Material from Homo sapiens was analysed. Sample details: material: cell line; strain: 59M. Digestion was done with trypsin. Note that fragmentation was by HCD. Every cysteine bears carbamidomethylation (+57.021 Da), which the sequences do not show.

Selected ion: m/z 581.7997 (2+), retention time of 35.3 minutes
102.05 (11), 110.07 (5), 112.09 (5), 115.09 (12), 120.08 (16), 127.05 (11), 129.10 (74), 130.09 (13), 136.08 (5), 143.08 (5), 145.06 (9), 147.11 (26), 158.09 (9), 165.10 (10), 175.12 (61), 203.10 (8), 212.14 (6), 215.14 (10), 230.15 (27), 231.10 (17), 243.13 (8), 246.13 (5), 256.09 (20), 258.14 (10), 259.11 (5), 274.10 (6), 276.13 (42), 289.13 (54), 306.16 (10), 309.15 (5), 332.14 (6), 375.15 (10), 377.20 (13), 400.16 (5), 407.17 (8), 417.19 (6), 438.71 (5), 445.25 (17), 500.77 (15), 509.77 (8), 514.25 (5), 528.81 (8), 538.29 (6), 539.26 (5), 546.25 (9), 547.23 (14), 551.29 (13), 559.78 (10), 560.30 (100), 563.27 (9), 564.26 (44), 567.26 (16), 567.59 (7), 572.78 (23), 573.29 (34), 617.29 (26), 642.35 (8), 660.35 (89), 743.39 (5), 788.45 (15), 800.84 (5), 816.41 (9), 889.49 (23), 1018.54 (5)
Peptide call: (+43.01)-TETKPSVTEK
ID confidence: 99%
Modified residues: carbamylation on the N-terminus
Calculated mass: 1161.5877 Da
Precursor error: -2.5 ppm
Share of listed intensity explained: 38%
Cleavages seen: 6 of 9
Organism: Homo sapiens
Order not fixed by the main ion series: P5-V7, T8-E9
Identified fragments: 102.05 is imm E; 129.10 is y(1)-H2O; 130.09 is y(1)-NH3; 145.06 is b(1); 147.11 is y(1); 256.09 is b(2)-H2O; 258.14 is y(2)-H2O; 274.10 is b(2); 375.15 is b(3); 377.20 is y(3); 445.25 is y(8) 2+; 500.77 is y(9)-H2O 2+; 509.77 is y(9) 2+; 514.25 is internal PSVTE; 573.29 is parent-NH3 2+; 642.35 is y(6)-H2O; 660.35 is y(6); 788.45 is y(7); 889.49 is y(8); 1018.54 is y(9)